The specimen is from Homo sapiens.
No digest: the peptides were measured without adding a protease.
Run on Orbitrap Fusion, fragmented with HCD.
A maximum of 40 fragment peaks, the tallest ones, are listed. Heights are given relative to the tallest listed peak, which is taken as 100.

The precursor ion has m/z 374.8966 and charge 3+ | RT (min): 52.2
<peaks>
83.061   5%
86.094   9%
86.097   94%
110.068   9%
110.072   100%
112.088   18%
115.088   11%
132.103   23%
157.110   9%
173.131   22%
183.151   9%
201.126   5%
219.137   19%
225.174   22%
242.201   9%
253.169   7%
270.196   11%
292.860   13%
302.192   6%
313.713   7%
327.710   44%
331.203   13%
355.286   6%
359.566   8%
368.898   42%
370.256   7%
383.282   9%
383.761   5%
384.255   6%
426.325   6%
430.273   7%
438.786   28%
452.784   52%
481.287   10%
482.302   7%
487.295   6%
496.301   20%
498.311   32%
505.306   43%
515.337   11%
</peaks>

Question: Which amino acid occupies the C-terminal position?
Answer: Residue: leucine or isoleucine (L/I).

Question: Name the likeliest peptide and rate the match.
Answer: {"RLLDRIHSI": "99%"}

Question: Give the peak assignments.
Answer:
* 110.072 = imm. H
* 86.097 = imm. L/I
* 452.784 = b7^2+
* 327.710 = b5^2+
* 368.898 = parent-18^3+
* 498.311 = b4
* 132.103 = y1
* 496.301 = b8^2+
* 219.137 = y2
* 112.088 = imm. R-17
* 270.196 = b2
* 481.287 = b4-17
* 383.282 = b3
* 242.201 = a2
* 253.169 = b2-17
* 384.255 = b6^2+
* 487.295 = b8-18^2+
* 355.286 = a3
* 201.126 = y2-18

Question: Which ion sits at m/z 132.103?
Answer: Ion y1 is the peak at m/z 132.103: the last residue (I), charge 1+.

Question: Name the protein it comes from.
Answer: Serine/threonine-protein kinase ULK1 (ULK1, O75385), residues 966 to 974.

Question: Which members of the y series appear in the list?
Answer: y1 and y2.

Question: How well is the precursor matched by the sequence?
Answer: m/z calculated: 374.8963. Resulting error: +0.9 ppm.